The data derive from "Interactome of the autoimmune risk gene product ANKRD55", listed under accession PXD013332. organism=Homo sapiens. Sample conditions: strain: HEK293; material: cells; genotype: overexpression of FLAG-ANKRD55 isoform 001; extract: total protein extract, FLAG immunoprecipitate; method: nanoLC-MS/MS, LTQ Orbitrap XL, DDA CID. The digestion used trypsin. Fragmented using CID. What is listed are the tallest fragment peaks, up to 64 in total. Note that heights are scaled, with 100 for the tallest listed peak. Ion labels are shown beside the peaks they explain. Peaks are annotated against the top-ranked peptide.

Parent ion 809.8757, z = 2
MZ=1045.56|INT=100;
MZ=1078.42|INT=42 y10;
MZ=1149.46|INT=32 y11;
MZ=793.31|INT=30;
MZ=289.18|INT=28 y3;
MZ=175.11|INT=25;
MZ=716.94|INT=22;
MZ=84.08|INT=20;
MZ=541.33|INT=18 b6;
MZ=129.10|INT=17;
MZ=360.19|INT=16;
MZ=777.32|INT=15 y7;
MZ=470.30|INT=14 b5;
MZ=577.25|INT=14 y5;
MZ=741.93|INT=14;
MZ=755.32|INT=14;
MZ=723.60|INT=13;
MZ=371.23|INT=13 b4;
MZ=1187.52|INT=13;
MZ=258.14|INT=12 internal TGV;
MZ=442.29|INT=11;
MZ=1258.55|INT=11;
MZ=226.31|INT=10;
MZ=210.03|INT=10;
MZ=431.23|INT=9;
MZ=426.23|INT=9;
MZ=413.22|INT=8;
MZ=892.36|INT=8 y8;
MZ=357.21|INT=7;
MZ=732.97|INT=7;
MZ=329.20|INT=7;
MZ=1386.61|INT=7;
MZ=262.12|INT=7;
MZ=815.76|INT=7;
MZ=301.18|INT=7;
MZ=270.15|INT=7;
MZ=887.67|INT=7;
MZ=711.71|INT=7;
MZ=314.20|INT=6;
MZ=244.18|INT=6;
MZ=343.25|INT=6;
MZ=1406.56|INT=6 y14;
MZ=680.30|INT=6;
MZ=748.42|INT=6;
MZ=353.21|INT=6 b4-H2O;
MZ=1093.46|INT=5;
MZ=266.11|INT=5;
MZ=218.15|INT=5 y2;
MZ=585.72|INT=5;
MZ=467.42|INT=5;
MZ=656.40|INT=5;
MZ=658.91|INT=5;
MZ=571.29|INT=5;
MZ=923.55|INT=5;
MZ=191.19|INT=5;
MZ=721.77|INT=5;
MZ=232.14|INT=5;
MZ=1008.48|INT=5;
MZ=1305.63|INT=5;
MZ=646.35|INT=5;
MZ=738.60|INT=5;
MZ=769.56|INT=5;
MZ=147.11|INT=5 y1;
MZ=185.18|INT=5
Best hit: VLTGVAGEDAEC[Trioxidation]HAAK - 85%
Formula: C65H107N19O27S | Mass error: +3.9 ppm | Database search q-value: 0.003 | From protein: Importin-7 (IPO7, O95373) | Position in protein: 725-740 | Species: Homo sapiens | Order not shown by the fragments: V1-L2, T3-G4, G7-E8, A10-E11, C12-H13